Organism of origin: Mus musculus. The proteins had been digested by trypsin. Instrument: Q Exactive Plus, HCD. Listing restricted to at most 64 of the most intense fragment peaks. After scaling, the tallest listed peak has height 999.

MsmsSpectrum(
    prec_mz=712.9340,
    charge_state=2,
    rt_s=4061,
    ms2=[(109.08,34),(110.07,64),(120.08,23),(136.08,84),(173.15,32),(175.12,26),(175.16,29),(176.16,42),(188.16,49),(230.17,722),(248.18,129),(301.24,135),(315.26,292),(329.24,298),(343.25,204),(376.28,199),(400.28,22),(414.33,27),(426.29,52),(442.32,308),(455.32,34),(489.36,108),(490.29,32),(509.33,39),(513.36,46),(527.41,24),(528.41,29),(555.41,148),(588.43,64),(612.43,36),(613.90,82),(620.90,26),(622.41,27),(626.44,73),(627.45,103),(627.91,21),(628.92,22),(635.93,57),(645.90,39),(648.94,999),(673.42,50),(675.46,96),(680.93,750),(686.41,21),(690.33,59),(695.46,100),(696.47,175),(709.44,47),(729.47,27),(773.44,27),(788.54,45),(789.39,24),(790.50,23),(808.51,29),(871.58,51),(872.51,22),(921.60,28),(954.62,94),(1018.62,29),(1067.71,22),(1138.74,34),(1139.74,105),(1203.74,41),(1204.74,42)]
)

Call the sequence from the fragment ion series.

The precursor has m/z 712.9340 and charge 2+, which gives a neutral mass of 1423.853 Da.

The y ladder begins at 19.018 (water plus a proton) and is read from the C-terminus:
y1 376.28: +357.26 = K(+229.16)
y2 489.36: +113.08 = L/I
y3 588.43: +99.07 = V
y4 675.46: +87.03 = S
y5 788.54: +113.08 = L/I
MH+ exceeds the last y ion by 636.32, corresponding to an open gap

b series, reading in from the N-terminus, initial value a proton (1.007):
b1 343.25: +342.24 = L/I with the terminal +229.16
b2 490.29: +147.04 = M(+15.99)

The complement of y 788.54 lies 147.04 from b 490.29: M(+15.99)

This spectrum was matched to (+229.16)-IM(+15.99)M(+15.99)LSVLK(+229.16), which has a computed mass of 1423.855 Da. These steps cannot tell L from I.

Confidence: secure
Peak assignments: y_1+ = 376.28, y_2+ = 489.36, y_3+ = 588.43, y_4+ = 675.46, y_5+ = 788.54, b_1+ = 343.25, b_2+ = 490.29, y_6-CH4SO+ = 871.58, y_7-CH4SO+ = 1018.62, b_2-CH4SO+ = 426.29, b_4-CH4SO+ = 686.41, b_5-CH4SO+ = 773.44, b_6-CH4SO+ = 872.51, a_1+ = 315.26, p-CH4SO++ = 680.93, intact tag = 230.17